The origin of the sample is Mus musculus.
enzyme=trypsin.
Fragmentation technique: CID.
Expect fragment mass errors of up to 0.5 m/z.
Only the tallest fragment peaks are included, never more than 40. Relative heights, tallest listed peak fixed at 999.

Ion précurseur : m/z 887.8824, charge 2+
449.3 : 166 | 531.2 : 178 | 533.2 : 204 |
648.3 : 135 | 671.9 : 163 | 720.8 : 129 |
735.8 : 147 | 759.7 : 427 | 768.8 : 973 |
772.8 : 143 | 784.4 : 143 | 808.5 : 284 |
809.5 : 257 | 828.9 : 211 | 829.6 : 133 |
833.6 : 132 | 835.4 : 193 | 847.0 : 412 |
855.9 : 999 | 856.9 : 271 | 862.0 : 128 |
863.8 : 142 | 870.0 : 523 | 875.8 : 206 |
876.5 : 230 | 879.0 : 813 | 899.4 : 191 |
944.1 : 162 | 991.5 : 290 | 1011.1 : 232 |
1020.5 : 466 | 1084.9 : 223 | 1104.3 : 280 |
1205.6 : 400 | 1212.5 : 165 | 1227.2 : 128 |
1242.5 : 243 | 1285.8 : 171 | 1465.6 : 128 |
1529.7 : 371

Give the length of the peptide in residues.
Residues: 15.

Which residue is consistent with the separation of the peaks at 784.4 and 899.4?
The peaks are 115.0 apart, matching aspartate (D) with residue mass 115.0.

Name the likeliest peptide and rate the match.
[+42.0106]-M[+15.9949]DQHTLDVEDTADAR
Est. probability: 0.99
Could also be: none

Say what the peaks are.
parent-H2O++ (879.0); y11 (1205.6); b13 (1529.7); y9 (991.5); b10 (1242.5); y8 (876.5); y5 (533.2); b7 (899.4); y12++ (671.9); y13++ (735.8); b6 (784.4); y6 (648.3)

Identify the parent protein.
Tumor necrosis factor ligand superfamily member 9 (Tnfsf9, P41274), residues 1 to 15.